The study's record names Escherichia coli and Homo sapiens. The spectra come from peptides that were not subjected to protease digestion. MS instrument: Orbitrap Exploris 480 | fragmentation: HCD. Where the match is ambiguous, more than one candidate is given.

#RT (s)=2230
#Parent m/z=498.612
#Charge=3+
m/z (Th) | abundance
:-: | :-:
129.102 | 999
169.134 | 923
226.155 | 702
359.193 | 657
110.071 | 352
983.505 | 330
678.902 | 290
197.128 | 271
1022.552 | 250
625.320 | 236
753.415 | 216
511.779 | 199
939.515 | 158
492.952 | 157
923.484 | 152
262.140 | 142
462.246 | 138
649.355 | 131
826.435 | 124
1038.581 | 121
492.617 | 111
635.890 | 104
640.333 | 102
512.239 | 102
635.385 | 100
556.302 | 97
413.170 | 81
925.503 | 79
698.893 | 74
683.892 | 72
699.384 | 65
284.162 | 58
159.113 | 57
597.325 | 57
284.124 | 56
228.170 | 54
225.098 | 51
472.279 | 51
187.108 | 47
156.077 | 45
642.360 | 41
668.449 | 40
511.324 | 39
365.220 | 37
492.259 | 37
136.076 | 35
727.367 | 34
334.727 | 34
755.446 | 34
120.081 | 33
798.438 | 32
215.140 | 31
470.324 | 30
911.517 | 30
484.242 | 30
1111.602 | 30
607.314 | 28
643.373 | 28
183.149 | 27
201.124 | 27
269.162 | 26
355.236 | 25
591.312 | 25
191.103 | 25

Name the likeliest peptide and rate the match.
{"PVSVKPGEEVIPKD": "secure, 99%"}

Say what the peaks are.
159.113  internal-VS-CO
169.134  a2
187.108  internal-VS
197.128  b2
226.155  internal-KP
228.170  internal-VK
262.140  y2
284.124  internal-PGE
284.162  b3
359.193  y3
365.220  b4-H2O
413.170  internal-PGEE
462.246  b9^2+
472.279  y4
492.259  y9^2+
511.324  b5
511.779  b10^2+
512.239  internal-PGEEV
556.302  y10^2+
597.325  y11-NH3^2+
625.320  internal-PGEEVI
649.355  y12^2+
698.893  y13^2+
923.484  b9
983.505  y9
1022.552  b10
1111.602  y10

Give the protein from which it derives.
Aldo-keto reductase family 1 member C1 (AKR1C1, Q04828, Homo sapiens), residues 119 to 132; the same sequence is also encoded elsewhere (other genes: 1).

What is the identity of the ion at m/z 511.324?
m/z 511.324 = b5; the first 5 residues (PVSVK), charge 1+.

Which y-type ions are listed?
y2, y3, y4, y9, y10, y12 and y13.

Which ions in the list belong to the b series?
b2, b3, b5, b9 and b10.